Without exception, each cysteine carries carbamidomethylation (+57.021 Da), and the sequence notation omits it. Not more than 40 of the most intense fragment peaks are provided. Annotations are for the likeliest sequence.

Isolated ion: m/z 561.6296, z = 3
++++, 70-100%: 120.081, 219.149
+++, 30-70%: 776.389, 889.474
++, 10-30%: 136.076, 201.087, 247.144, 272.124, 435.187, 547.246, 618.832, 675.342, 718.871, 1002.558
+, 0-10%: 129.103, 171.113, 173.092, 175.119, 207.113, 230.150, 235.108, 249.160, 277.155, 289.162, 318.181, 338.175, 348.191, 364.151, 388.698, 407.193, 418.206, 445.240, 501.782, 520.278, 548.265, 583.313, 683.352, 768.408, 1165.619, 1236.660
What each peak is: 120.081 [immonium F], 219.149 [a2], 889.474 [y8], 776.389 [y7], 272.124 [internal AEA], 201.087 [internal AE], 247.144 [b2], 1002.558 [y9], 718.871 [y13++], 675.342 [y6], 435.187 [internal AEAY], 136.076 [immonium Y], 618.832 [y11++], 547.246 [y5], 583.313 [y10++], 289.162 [y3], 235.108 [internal AY], 173.092 [internal AE-CO], 1236.660 [y11], 418.206 [y4], 249.160 [internal YI-CO], 348.191 [internal AYI], 1165.619 [y10], 501.782 [y9++], 683.352 [y12++], 207.113 [internal AY-CO], 364.151 [internal EAY], 768.408 [y14++], 445.240 [y8++], 388.698 [y7++], 277.155 [internal YI], 318.181 [b3], 175.119 [y1], 338.175 [y6++], 230.150 [internal TK], 171.113 [internal VA]
Best hit: FVAEAYILTKEEGGR
Certainty: very strong
Next best: none
Mods: none; Theoretical neutral mass: 1681.8675 Da; Precursor mass error: -0.3 ppm; Intensity explained: 96%; Cleavages seen: 13 of 14; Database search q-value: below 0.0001; Order taken from the database: none

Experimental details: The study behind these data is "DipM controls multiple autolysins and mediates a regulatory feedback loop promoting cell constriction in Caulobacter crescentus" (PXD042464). Sampled organism(s): Caulobacter vibrioides. Sample details: strain: NA1000 derivative; material: cells; extract: anti-FLAG co-immunoprecipitation after formaldehyde crosslinking. Cleaved with trypsin. The fragmentation method was HCD, and the measurements were made on Q Exactive Plus.